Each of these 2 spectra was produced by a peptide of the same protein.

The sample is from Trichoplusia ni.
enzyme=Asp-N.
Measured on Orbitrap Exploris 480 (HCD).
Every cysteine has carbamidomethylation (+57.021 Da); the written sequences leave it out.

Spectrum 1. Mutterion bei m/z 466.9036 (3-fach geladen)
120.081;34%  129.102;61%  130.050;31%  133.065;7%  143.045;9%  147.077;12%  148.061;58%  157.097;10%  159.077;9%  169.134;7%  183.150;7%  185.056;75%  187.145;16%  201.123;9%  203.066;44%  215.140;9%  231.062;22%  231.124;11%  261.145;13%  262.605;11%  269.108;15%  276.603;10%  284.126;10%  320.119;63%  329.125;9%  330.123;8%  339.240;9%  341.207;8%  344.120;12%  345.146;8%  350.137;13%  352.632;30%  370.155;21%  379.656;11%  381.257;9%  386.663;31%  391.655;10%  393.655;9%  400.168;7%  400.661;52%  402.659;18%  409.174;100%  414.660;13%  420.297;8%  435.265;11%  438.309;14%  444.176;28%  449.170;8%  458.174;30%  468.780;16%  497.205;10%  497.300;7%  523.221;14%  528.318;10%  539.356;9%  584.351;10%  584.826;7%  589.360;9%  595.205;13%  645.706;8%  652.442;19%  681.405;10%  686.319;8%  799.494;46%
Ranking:
1. DDTMHPLKVTLE, probability 0.99
Peak annotations: 148.061 -> y1 | 261.145 -> y2 | 589.360 -> y5 | 799.494 -> y7 | 468.780 -> y8++ | 584.826 -> y10++ | 231.062 -> b2 | 130.050 -> y1-H2O | 203.066 -> a2 | 339.240 -> PLK internal | 370.155 -> TMH internal | 438.309 -> PLKV internal | 539.356 -> PLKVT internal | 652.442 -> PLKVTL internal

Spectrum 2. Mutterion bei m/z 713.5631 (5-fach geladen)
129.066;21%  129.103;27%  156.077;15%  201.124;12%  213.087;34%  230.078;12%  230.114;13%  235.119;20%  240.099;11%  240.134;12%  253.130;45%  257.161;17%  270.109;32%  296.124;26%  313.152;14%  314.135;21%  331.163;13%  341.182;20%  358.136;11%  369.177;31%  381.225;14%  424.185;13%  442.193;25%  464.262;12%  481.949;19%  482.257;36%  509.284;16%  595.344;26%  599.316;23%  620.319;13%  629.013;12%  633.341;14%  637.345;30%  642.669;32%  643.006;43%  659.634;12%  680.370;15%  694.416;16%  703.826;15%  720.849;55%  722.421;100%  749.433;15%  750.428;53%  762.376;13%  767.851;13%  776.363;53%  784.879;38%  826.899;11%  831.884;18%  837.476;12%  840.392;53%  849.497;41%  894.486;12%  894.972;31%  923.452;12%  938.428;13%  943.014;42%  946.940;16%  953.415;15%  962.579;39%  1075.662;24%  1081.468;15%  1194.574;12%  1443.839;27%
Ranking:
1. DNQKIYFRGEGDQQPDTQPGDVIIVLQQKPH, probability 0.99
Peak annotations: 156.077 -> y1 | 253.130 -> y2 | 381.225 -> y3 | 509.284 -> y4 | 637.345 -> y5 | 750.428 -> y6 | 849.497 -> y7 | 962.579 -> y8 | 1075.662 -> y9 | 1443.839 -> y13 | 722.421 -> y13++ | 481.949 -> y13+++ | 894.486 -> y16++ | 943.014 -> y17++ | 629.013 -> y17+++ | 230.078 -> b2 | 358.136 -> b3 | 599.316 -> b5 | 762.376 -> b6 | 776.363 -> b13++ | 840.392 -> b14++ | 235.119 -> y2-H2O | 620.319 -> y5-NH3 | 703.826 -> b12-NH3++ | 767.851 -> b13-NH3++ | 831.884 -> b14-NH3++ | 213.087 -> PD internal | 230.114 -> TQ internal | 257.161 -> QK internal | 270.109 -> PGD internal | 296.124 -> PDT-H2O internal | 314.135 -> PDT internal | 369.177 -> PGDV internal | 442.193 -> QPDT internal | 595.344 -> PGDVII internal

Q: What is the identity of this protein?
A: DnaJ homolog subfamily A member 2-like (LOC113501015, A0A7E5WAV9).

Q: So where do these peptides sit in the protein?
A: DDTMHPLKVTLE (108-119), DNQKIYFRGEGDQQPDTQPGDVIIVLQQKPH (221-251).

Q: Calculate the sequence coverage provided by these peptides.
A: Covered: 43 of 403 residues = 11%.